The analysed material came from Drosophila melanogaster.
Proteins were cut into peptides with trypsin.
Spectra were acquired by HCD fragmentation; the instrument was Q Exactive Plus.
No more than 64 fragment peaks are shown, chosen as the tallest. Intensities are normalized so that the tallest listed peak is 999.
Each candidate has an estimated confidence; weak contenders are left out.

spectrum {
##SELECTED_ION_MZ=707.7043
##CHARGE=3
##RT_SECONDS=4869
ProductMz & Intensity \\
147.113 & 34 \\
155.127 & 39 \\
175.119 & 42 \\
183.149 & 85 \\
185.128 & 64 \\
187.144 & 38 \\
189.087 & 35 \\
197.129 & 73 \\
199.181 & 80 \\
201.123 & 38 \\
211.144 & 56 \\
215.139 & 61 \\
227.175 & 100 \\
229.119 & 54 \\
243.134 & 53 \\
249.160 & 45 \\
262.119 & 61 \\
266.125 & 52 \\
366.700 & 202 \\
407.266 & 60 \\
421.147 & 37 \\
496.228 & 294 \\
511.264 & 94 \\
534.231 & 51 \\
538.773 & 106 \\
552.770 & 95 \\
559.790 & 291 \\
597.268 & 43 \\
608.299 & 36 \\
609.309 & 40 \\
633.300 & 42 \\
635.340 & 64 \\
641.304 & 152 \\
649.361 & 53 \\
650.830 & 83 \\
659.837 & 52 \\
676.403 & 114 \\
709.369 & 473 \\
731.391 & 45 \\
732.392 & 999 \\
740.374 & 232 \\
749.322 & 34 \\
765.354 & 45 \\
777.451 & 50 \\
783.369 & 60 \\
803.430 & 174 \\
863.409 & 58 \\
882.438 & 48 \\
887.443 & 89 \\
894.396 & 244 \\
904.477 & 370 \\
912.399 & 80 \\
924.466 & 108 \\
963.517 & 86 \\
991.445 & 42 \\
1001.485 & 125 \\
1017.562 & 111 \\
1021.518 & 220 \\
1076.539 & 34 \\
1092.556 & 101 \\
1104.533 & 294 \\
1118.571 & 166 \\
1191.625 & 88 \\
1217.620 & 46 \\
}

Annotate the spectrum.
185.128 y1+ +R(+10), 635.340 y5+, 732.392 y6+ +P, 366.700 y6++, 803.430 y7+ +A, 904.477 y8+ +T, 1017.562 y9+ +I, 243.134 b2+ +LE, 765.354 b7+, 894.396 b8+ +E, 991.445 b9+ +P, 496.228 b9++, 1104.533 b10+ +I, 552.770 b10++, 1217.620 b11+ +I, 609.309 b11++, 659.837 b12++ +T, 650.830 b12-H2O++, 215.139 a2+, 1076.539 a10+, 183.149 internal-PI-CO, 199.181 internal-II-CO, 201.123 internal-VT, 211.144 internal-PI, 227.175 internal-II, 266.125 internal-HGA

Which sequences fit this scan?
LEQEHGAEPIITAPSVTYR(+10) (confidence 99%)